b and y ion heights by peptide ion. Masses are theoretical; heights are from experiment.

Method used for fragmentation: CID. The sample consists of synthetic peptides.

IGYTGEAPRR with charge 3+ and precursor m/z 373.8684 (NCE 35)
166.114	1	y2^2
171.113	7	b2
175.119	2	y1
214.640	1	y3^2
250.159	4	y4^2
314.680	1	y5^2
331.220	1	y2
334.176	2	b3
343.191	9	y6^2
393.714	13	y7^2
428.273	1	y3
435.224	1	b4
473.243	1	b9^2
475.246	62	y8^2
492.245	1	b5
499.310	1	y4
503.757	100	y9^2
621.288	1	b6

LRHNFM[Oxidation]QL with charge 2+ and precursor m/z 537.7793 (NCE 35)
260.160	9	y2
261.151	1	b4^2
270.192	16	b2
334.685	4	b5^2
403.187	1	y6^2
407.196	28	y3
407.251	28	b3
408.203	18	b6^2
472.232	100	b7^2
481.237	24	y7^2
521.294	23	b4
554.264	6	y4
668.307	31	y5
668.363	31	b5
805.366	21	y6
815.398	35	b6
943.457	1	b7
961.467	1	y7

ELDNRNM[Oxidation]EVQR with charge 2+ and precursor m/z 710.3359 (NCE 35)
303.178	1	y2
358.161	1	b3
396.687	1	y6^2
402.246	3	y3
472.204	1	b4
474.738	1	y7^2
509.717	1	b8^2
531.759	18	y8^2
589.273	1	y9^2
623.280	1	b10^2
628.305	1	b5
645.815	4	y10^2
678.324	100	y5
742.348	1	b6
792.367	1	y6
889.383	1	b7
1018.426	2	b8
1117.494	1	b9
1245.553	1	b10
1290.622	1	y10